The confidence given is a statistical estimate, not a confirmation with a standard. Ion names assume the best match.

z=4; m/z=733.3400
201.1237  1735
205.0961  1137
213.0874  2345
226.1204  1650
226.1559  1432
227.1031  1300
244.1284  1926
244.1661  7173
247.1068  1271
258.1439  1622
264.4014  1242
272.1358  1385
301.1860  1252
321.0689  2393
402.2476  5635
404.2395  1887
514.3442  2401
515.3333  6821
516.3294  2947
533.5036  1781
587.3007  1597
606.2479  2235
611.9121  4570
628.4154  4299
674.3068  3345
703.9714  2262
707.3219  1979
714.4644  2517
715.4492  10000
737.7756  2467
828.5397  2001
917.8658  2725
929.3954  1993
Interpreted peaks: y2-NH3 = 272.14 | b2 = 321.07 | y3 = 402.25 | y4 = 515.33 | y5 = 628.42 | y6 = 715.45 | y7 = 828.54
Leading candidate: C(cam)C(cam)TK(ac)PESERM(ox)PC(cam)TEDYLSLILNR, 90%
Modified residues: carbamidomethylation on C1, carbamidomethylation on C2, acetylation on K4, oxidation on M10 and carbamidomethylation on C12
Chemical formula: C120H196N34O43S4
Theoretical neutral mass: 2929.3078 Da
Precursor mass error: +7.9 ppm
Cleavages seen: 6 of 22
Protein: Albumin (ALB, P02769)
Location: 460-482
Protein's organism: Bos taurus
Measured neutral mass: 2929.331 Da
Order taken from the database: T3-Y16, L21-R23

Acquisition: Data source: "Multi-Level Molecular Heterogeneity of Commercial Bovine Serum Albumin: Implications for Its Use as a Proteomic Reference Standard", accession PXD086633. The sample is from Bos taurus. Experimental condition: material: commercial serum albumin preparation; commercial source: Amersham/GE Healthcare; extract: reduced, carbamidomethylated, trypsin digest. The digestion used trypsin. Fragmentation was carried out by HCD, with Q Exactive as the instrument.